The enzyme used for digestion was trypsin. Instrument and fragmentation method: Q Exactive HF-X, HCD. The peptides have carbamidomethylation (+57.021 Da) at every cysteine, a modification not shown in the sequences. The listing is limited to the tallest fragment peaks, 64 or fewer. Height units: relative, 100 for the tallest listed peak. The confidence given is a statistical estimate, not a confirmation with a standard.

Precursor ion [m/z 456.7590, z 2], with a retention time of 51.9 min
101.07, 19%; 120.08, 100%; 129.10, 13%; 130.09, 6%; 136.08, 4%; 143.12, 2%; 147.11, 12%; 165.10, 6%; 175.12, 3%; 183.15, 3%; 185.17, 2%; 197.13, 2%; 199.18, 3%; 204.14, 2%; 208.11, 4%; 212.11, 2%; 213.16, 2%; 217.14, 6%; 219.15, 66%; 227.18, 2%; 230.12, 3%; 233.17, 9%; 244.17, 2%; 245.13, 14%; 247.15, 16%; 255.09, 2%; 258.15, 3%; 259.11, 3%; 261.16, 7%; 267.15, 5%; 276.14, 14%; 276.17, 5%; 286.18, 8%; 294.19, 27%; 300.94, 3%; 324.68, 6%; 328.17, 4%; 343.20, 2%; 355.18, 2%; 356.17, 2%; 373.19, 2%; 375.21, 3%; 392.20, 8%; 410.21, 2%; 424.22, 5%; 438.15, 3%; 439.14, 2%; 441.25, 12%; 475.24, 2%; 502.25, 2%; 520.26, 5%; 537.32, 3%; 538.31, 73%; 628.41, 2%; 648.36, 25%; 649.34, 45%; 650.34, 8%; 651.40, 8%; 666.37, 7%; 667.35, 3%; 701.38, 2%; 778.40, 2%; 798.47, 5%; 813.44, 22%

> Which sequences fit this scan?
1) VFQPFFK [99%]

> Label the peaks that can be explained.
101.07 immonium Q
120.08 immonium F
129.10 y1-H2O
130.09 y1-NH3
147.11 y1
217.14 int PF-CO
219.15 a2
245.13 int PF
247.15 b2
276.14 int FQ
276.17 y2-H2O
294.19 y2
373.19 int FQP
375.21 b3
392.20 int PFF
424.22 y3-NH3
441.25 y3
538.31 y4
649.34 y5-NH3
666.37 y5
813.44 y6

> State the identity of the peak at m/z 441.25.
The ion y3 gives the peak at m/z 441.25; it corresponds to the last 3 residues (FFK), charge 1+.